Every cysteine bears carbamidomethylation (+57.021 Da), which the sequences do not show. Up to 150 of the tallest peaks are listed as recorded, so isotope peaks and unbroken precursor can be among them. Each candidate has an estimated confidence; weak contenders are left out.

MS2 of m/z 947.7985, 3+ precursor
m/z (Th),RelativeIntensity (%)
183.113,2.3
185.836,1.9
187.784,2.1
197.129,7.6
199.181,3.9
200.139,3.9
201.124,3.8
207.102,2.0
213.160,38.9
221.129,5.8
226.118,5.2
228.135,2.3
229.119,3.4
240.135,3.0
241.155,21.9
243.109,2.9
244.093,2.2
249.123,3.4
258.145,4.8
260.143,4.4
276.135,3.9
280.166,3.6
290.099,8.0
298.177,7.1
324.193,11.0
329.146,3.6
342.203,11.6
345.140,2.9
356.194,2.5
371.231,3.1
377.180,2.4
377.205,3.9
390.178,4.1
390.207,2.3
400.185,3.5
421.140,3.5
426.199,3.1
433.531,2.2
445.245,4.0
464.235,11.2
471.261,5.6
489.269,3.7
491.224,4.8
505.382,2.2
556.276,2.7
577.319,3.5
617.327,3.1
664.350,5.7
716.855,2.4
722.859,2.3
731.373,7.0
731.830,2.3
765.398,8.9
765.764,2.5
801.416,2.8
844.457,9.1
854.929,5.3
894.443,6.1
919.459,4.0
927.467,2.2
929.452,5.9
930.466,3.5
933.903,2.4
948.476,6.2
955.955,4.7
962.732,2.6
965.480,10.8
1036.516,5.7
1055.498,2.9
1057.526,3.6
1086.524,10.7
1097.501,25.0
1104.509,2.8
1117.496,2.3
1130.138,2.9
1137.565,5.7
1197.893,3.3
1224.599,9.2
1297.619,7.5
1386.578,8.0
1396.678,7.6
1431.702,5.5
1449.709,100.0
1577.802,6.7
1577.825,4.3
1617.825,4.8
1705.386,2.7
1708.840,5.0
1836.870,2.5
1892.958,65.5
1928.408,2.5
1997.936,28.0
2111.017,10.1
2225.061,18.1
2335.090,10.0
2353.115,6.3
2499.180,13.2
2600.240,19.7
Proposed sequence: [+26.0157]-TLTFQNISSDMKPQSTAAETSISTEK
Probability correct: 85%
Modified residues: an acetaldehyde adduct on the N-terminus; Monoisotopic mass: 2840.3750 Da; Precursor mass error: -0.5 ppm
Annotation: 183.113: internal-IS-H2O, 200.139: internal-NI-CO, 201.124: internal-IS, 213.160: a2+, 221.129: internal-TF-CO, 226.118: internal-PQ, 228.135: internal-NI, 241.155: b2+, 243.109: internal-QN, 249.123: internal-TF, 258.145: y2-H2O+, 260.143: internal-MK, 276.135: internal-FQ, 290.099: internal-SSD, 324.193: b3-H2O+, 342.203: b3+, 356.194: internal-QNI, 377.180: internal-TFQ, 377.205: y3+, 390.178: internal-FQN, 421.140: internal-SSDM, 464.235: y4+, 471.261: b4-H2O+, 489.269: b4+, 491.224: internal-TFQN, 556.276: internal-PQSTAA, 577.319: y5+, 617.327: b5+, 664.350: y6+, 731.373: b6+, 765.398: y7+, 844.457: b7+, 854.929: y16++, 894.443: y8+, 955.955: y18++, 965.480: y9+, 1036.516: y10+, 1137.565: y11+, 1224.599: y12+, 1431.702: y14-H2O+, 1449.709: y14+, 1577.802: y15+, 1708.840: y16+, 1997.936: y19+, 2111.017: y20+, 2225.061: y21+, 2335.090: y22-H2O+, 2353.115: y22+

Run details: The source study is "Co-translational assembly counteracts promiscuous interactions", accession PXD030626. Organism: Saccharomyces cerevisiae. The sample: material: affinity pull-down eluate. The peptides come from proteins digested with trypsin. Measurements were performed with Orbitrap Fusion Lumos as the instrument. Fragments with a clear isotope pattern were recalculated as singly charged ions.